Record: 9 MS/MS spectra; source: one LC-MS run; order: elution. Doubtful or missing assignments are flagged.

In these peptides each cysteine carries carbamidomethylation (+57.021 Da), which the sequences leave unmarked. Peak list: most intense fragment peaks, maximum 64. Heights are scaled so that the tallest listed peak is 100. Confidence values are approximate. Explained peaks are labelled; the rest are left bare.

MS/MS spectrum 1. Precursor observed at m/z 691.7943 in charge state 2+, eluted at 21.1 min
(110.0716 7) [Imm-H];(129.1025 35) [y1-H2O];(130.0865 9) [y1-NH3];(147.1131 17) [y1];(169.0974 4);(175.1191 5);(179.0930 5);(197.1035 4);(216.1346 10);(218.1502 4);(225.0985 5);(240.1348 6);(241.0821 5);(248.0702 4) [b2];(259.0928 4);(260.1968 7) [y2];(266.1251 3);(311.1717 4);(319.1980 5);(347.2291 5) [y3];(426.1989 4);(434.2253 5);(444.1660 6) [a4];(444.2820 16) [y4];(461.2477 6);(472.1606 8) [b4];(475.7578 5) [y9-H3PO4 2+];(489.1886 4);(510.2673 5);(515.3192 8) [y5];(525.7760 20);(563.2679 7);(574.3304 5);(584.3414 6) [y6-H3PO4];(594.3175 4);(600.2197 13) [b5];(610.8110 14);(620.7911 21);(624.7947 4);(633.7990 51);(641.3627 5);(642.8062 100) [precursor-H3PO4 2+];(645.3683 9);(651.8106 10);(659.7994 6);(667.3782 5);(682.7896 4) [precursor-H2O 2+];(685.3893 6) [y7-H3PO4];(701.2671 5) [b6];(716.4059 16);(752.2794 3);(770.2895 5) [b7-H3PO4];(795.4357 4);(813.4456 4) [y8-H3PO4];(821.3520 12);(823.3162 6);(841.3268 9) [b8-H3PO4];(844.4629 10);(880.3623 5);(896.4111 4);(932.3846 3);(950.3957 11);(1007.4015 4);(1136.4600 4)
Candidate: SCSHQTS[Phospho]APSLK (very strong)
Elemental formula: C52H88N17O23PS | Protein: Ras-related GTP-binding protein C (Rragc, Q99K70) | Organism: Mus musculus | Order taken from the database: S1-C2, S3-H4

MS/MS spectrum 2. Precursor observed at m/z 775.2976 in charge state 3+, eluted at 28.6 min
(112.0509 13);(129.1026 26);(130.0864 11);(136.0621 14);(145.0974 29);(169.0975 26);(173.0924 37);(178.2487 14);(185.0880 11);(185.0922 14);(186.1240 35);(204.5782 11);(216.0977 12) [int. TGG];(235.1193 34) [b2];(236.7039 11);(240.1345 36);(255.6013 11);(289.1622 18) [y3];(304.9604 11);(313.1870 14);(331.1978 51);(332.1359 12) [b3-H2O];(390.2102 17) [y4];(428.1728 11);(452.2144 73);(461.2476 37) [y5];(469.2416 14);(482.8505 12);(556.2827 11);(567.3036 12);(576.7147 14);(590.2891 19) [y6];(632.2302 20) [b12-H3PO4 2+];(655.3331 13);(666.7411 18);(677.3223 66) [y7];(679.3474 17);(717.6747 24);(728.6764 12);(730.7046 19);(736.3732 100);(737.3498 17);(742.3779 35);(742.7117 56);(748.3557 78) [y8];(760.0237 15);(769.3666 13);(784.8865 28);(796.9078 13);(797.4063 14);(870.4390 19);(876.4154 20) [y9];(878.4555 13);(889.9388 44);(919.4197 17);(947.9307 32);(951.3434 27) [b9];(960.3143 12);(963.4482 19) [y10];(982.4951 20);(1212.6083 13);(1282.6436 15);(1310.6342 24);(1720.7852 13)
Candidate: HPDGEEDGNS[Phospho]DQSQASEATGGR (strong)
Elemental formula: C85H131N30O45P | Protein: Melanoma-associated antigen D1 (Maged2, Q9ER67) | Organism: Mus musculus | Order taken from the database: H1-P2, D3-N9, S10-Q12, G20-R22

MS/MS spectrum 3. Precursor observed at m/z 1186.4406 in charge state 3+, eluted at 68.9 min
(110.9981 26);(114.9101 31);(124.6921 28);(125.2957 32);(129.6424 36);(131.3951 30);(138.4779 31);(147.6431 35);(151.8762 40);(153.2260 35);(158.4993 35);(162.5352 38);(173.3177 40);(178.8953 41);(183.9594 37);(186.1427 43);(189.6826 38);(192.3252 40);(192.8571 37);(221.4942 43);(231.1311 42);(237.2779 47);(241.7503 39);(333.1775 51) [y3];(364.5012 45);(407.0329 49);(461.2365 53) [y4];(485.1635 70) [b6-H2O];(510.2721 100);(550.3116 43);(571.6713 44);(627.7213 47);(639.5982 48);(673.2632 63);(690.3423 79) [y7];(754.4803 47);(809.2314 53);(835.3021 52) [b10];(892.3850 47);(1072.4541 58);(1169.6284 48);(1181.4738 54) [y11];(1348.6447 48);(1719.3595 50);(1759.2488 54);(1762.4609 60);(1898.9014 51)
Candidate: EGGGDSSASSPTEEEQEQGEM[Oxidation]S[Phospho]ACSDEGTAQEGK (very weak); alternatively EGGGDSSASS[Phospho]PTEEEQEQGEM[Oxidation]SACSDEGTAQEGK (very weak)
Same sequence; the site is what is uncertain.

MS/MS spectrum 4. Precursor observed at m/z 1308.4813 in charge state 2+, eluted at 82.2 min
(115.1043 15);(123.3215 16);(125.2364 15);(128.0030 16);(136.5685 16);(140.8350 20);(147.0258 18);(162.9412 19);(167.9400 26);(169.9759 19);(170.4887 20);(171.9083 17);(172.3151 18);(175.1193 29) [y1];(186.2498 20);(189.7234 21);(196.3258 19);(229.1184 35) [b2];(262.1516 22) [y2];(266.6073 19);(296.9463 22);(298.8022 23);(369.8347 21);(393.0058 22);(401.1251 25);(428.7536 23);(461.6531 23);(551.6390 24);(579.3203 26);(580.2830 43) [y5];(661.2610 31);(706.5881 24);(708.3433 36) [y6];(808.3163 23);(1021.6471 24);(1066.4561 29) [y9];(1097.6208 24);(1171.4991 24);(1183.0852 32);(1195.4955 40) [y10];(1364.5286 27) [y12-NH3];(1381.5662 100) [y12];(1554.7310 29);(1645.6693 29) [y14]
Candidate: VEEDS[Phospho]DSETYGEENDEQGNFSR (weak); alternatively VEEDSDS[Phospho]ETYGEENDEQGNFSR (very weak)
Same sequence; the site is what is uncertain.
Protein: Cell death regulator Aven (Aven, Q9D9K3) | Organism: Mus musculus

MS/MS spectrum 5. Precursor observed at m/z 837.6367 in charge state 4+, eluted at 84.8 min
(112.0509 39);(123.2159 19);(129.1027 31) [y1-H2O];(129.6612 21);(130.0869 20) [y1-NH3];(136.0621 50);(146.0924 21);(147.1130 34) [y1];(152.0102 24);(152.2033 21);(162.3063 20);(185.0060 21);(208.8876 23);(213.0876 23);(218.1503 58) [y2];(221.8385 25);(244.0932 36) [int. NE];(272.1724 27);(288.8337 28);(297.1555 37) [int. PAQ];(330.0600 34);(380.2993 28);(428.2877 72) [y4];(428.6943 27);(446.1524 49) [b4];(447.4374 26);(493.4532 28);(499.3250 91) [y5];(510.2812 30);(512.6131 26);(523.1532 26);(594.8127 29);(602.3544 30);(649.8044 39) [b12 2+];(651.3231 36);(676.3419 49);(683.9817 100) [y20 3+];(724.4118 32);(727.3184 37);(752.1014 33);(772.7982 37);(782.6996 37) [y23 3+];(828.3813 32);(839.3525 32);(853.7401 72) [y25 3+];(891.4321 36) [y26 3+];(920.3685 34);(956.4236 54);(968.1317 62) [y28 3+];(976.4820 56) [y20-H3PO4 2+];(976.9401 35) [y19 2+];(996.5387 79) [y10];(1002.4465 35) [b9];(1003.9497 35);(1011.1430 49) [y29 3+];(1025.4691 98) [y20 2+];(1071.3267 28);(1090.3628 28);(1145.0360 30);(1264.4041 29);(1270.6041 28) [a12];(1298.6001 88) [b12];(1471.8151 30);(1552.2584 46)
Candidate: SDNEETLGRPAQPPNAGES[Phospho]PHSPGVEDAPIAK (weak); alternatively SDNEETLGRPAQPPNAGESPHS[Phospho]PGVEDAPIAK (very weak)
Same sequence; the site is what is uncertain.
Protein: LIM domain and actin-binding protein 1 (Lima1, Q9ERG0) | Organism: Mus musculus

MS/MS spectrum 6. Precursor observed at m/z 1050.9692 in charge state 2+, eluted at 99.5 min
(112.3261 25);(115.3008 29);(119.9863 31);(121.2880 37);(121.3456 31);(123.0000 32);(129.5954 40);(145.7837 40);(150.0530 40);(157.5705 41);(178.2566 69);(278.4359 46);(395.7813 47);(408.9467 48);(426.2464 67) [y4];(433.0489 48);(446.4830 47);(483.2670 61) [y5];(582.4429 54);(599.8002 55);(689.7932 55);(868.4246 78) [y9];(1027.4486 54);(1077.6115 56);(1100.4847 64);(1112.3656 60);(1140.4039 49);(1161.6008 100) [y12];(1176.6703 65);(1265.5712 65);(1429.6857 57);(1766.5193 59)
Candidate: EESGEQLS[Phospho]PPVEAGQGPPGR (weak)

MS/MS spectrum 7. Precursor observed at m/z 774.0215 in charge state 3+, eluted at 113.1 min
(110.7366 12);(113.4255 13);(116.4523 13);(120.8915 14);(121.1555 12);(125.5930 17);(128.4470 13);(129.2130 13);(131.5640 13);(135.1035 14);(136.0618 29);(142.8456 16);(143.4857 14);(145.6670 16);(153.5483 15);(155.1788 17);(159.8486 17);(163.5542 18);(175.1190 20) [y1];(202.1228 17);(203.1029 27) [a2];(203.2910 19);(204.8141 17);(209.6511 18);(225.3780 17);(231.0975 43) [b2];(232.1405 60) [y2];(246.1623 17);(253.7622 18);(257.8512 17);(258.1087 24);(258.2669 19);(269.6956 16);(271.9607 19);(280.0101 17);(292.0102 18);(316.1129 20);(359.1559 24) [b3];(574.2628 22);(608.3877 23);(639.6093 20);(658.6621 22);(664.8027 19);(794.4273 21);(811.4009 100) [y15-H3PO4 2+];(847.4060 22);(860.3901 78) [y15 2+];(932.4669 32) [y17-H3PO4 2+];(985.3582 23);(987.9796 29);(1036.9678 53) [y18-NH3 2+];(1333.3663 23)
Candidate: TEQELPRPQS[Phospho]PSDLDSLDGR (moderate); alternatively TEQELPRPQSPSDLDS[Phospho]LDGR (very weak); alternatively TEQELPRPQSPS[Phospho]DLDSLDGR (very weak)
Same sequence; the site is what is uncertain.
Protein: Atrophin-1 (Atn1, O35126) | Organism: Mus musculus

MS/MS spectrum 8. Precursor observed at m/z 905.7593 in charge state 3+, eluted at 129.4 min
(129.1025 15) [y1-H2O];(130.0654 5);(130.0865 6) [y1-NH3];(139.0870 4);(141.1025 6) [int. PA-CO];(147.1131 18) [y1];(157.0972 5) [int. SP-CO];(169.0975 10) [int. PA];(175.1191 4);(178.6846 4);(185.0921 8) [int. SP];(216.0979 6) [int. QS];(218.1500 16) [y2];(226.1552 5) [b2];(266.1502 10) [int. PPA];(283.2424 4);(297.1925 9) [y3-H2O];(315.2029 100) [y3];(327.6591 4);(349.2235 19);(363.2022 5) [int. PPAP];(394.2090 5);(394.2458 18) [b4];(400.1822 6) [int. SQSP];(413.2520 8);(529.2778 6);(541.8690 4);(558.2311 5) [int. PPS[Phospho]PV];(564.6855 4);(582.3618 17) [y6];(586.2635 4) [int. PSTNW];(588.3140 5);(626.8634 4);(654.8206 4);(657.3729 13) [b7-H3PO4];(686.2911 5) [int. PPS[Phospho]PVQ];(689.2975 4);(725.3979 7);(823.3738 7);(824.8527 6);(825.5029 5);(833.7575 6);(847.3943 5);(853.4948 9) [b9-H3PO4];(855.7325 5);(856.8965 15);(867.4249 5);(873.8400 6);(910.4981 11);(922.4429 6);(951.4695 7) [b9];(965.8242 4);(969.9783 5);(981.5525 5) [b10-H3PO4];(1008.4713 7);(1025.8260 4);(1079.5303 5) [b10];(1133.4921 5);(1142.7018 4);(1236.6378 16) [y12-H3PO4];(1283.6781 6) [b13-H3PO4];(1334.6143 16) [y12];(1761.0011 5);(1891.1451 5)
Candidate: KPPAPPS[Phospho]PVQSQSPSTNWS[Phospho]PAVPAK (weak); alternatively KPPAPPS[Phospho]PVQSQSPS[Phospho]TNWSPAVPAK (very weak); alternatively KPPAPPS[Phospho]PVQSQSPST[Phospho]NWSPAVPAK (very weak)
Same sequence; the site is what is uncertain.
Protein: Serine/arginine repetitive matrix protein 1 (Srrm1, Q52KI8) | Organism: Mus musculus

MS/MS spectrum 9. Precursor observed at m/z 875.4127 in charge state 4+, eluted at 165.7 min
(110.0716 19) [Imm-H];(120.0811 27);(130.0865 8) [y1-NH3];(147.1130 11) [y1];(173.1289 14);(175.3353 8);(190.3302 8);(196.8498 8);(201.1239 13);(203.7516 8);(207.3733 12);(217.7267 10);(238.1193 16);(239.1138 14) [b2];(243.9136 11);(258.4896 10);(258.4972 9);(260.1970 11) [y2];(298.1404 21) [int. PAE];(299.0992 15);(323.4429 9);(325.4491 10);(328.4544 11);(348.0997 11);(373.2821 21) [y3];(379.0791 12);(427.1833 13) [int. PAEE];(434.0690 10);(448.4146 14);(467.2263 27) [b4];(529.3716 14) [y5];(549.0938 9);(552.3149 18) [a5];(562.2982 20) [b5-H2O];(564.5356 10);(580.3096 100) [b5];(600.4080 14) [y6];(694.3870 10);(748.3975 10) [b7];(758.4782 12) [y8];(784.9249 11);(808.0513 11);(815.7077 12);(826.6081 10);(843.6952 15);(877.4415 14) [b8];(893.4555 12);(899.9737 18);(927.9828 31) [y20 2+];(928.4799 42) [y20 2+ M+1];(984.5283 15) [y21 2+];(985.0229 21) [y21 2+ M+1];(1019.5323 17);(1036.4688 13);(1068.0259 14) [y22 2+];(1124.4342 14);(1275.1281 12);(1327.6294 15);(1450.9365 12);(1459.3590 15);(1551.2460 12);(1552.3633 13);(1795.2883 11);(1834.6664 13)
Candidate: HTEVLPAEEENDS[Phospho]LGTESSHGAGALESAAGVLIK (strong)
Elemental formula: C144H233N40O59P | Protein: Enhancer of mRNA-decapping protein 4 (Edc4, Q3UJB9) | Organism: Mus musculus | Order taken from the database: H1-T2, E3-V4, P6-A7, E9-D12, G15-E26, S27-A28, G30-V31

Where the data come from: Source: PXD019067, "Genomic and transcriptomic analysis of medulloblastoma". This sample is of Mus musculus origin. Sample details: material: cerebellar neural progenitor cells (primary culture); extract: phosphopeptides. Enzymatic digestion was performed using trypsin. Analysis was carried out on LTQ Orbitrap Elite.